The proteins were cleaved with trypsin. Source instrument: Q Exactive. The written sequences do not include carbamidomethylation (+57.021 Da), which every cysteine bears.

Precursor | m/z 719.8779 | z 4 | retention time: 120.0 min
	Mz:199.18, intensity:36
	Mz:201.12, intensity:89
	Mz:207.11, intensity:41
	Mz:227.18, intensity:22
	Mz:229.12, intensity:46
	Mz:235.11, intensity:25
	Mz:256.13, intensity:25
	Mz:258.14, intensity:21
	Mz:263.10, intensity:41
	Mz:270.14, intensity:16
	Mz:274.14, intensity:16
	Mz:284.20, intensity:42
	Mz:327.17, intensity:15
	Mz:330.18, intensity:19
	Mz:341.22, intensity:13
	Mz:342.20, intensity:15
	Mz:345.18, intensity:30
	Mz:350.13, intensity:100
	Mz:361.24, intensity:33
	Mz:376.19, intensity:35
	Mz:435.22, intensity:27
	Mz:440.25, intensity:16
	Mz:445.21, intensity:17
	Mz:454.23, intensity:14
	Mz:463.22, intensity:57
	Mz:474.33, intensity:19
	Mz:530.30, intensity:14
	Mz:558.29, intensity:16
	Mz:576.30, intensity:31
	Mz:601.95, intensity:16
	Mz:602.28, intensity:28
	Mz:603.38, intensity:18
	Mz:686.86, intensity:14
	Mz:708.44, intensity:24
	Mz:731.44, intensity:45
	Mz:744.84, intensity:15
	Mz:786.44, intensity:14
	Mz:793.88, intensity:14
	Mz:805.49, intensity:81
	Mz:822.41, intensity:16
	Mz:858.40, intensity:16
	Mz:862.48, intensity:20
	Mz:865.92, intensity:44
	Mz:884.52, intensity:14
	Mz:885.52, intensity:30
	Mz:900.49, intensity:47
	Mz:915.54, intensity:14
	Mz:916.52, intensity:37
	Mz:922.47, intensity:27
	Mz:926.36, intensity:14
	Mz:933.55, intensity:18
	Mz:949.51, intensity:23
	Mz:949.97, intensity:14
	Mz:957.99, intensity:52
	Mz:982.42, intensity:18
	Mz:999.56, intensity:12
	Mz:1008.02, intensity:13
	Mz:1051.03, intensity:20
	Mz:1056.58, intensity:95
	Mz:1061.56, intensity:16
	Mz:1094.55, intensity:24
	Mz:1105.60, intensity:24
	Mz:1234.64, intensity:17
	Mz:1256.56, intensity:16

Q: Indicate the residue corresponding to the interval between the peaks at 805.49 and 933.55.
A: Spacing 128.06 -> glutamine (Q), residue mass 128.06.

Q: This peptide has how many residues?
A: Length: 27 residues.

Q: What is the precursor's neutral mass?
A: In daltons, 2875.482, from (m/z − 1.00728) × 4.

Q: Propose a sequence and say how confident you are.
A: ISFDLLSSVALSGTNHEGDQPPHLTLK (very strong)

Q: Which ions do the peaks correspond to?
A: int. SFD 350.13 | b2 201.12 | y7 805.49 | b4 463.22 | y18++ 957.99 | y16++ 865.92 | int. VAL 284.20 | y8-NH3 916.52 | int. FDL 376.19 | y3 361.24 | b5 576.30 | int. SSVA 345.18 | a4 435.22 | y17++ 922.47 | int. SSV-H2O 256.13 | y21++ 1094.55 | y10 1105.60 | y6 708.44 | int. SVA 258.14 | y20++ 1051.03 | b3-H2O 330.18 | y4 474.33 | y8 933.55 | y11 1234.64 | b4-H2O 445.21 | b5-H2O 558.29 | int. SSV 274.14 | y15++ 822.41 | int. DLL 342.20 | y8-H2O 915.54

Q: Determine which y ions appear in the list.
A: y3, y4, y6, y7, y8, y10, y11, y15, y16, y17, y18, y20 and y21.